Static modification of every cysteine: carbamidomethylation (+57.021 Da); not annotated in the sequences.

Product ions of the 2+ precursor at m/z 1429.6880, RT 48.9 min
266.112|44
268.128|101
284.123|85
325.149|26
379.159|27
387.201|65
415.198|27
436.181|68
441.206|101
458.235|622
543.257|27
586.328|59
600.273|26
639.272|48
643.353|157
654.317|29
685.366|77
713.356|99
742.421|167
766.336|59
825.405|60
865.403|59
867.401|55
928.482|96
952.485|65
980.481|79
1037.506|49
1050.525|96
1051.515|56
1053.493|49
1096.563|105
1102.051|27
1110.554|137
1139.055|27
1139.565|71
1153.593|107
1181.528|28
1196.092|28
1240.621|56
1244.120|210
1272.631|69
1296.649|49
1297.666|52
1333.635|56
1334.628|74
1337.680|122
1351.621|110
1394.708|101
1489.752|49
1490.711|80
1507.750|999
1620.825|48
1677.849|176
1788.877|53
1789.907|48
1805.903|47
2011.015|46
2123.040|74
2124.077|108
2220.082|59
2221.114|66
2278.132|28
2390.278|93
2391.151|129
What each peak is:
458.235 → y4
586.328 → y5 +K
643.353 → y6 +G
742.421 → y7 +V
928.482 → y9 +GE
1096.563 → y11 +PA
1153.593 → y12 +G
1240.621 → y13 +S
1337.680 → y14 +P
1394.708 → y15 +G
1507.750 → y16 +P[Oxidation]
1620.825 → y17 +L
1677.849 → y18 +G
1805.903 → y19 +Q
2123.040 → y22 +P[Oxidation]GF
2220.082 → y23 +P
1110.554 → y23++
1139.055 → y24++ +G
1244.120 → y26++ +PP[Oxidation]
1272.631 → y27++ +G
639.272 → b7
1181.528 → b12
1351.621 → b14 +GL
441.206 → y4-NH3
1489.752 → y16-H2O
1490.711 → y16-NH3
1788.877 → y19-NH3
1102.051 → y23-NH3++
1333.635 → b14-H2O
266.112 → int(PGE-H2O)
268.128 → int(GPP[Oxidation])
284.123 → int(PGE)
325.149 → int(GPP[Oxidation]G)
415.198 → int(PP[Oxidation]GF)
543.257 → int(PP[Oxidation]GFQ)
600.273 → int(PP[Oxidation]GFQG)
1139.565 → y24++ isotope
1334.628 → b14-H2O isotope
Assignment: GEQGPP[Oxidation]GPP[Oxidation]GFQGLP[Oxidation]GPSGPAGEVGKPGER (confidence 70%)
Measured neutral mass: 2857.361 Da

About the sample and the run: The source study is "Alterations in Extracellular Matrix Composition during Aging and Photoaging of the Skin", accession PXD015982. The sample was obtained from Homo sapiens. Experimental condition: material: skin, hip; extract: insoluble ECM fraction (CNBr digest). Protease for the digest: trypsin. The peptide ions were fragmented by HCD; the mass spectrometer was LTQ Orbitrap Velos.